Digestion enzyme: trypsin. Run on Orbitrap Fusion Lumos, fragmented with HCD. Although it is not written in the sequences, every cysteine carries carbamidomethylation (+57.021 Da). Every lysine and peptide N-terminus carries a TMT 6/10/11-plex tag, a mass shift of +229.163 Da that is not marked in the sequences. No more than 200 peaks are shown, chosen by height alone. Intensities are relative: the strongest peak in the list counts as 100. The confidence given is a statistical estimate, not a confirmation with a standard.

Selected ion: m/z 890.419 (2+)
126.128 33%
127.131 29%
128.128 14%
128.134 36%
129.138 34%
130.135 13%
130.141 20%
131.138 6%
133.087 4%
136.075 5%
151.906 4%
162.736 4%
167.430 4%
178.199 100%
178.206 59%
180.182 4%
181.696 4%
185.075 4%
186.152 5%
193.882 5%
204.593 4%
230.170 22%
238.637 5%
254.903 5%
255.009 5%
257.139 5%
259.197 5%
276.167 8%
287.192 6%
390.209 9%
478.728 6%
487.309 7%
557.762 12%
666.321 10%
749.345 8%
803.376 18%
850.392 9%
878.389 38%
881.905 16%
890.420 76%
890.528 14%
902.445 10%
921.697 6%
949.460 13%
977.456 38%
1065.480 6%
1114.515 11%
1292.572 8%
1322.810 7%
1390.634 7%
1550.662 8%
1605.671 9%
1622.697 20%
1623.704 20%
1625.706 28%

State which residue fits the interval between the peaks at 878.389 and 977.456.
Observed difference: 99.067. Matching residue: valine (V). Residue mass: 99.068.

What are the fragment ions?
276.167 y2 | 390.209 y3 | 666.321 y5 | 803.376 y6 | 902.445 y7 | 1292.572 y10 | 287.192 b1 | 749.345 b5 | 878.389 b6 | 977.456 b7 | 1114.515 b8 | 557.762 b8++ | 1390.634 b10 | 259.197 a1 | 850.392 a6 | 949.460 a7 | 881.905 precursor-NH3++ | 890.420 precursor++ | 230.170 whole tag | 126.128 reporter | 127.131 reporter | 128.128 reporter | 128.134 reporter | 129.138 reporter | 130.135 reporter | 130.141 reporter | 131.138 reporter

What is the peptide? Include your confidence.
GSNTCEVHFENTR
Conf.: secure
Runners-up: none in contention

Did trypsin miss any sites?
The peptide contains none.

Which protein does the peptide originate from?
Complex I assembly factor ACAD9, mitochondrial (Acad9, Q8JZN5), residues 271 to 283.

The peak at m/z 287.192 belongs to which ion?
The peak at m/z 287.192 is b1: the first residue (G), charge 1+.

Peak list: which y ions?
y2, y3, y5, y6, y7 and y10.